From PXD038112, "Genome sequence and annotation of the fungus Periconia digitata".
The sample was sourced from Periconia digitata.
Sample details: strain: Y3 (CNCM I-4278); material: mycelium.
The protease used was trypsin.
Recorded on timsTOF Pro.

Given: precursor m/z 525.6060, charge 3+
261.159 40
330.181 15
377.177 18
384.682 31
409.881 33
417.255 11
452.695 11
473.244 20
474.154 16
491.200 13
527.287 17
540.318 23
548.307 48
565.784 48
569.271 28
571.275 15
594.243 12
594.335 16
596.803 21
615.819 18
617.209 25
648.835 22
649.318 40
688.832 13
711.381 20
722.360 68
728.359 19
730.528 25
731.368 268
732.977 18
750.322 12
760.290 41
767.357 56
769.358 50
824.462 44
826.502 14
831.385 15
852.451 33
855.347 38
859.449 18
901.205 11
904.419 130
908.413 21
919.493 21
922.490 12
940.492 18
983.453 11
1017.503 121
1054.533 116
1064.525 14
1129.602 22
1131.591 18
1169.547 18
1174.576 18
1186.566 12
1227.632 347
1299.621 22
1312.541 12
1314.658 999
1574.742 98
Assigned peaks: y4 = 491.200 | y6 +YL = 767.357 | y7 +H = 904.419 | y8 +L = 1017.503 | y10 +PL = 1227.632 | y10+++ = 409.881 | y12++ +FS = 731.368 | b2 +IF = 261.159 | b11 = 1314.658 | y6-NH3 = 750.322 | y11-NH3++ = 649.318 | y12-H2O++ = 722.360 | b3-H2O = 330.181 | b5-H2O = 540.318 | b11-H2O++ = 648.835
Candidate: IFSPLLHYLDDNK (confidence 0.99)
Modifications: none; Chemical formula: C74H111N17O21; Monoisotopic mass: 1573.8140 Da; Precursor error: -11.3 ppm; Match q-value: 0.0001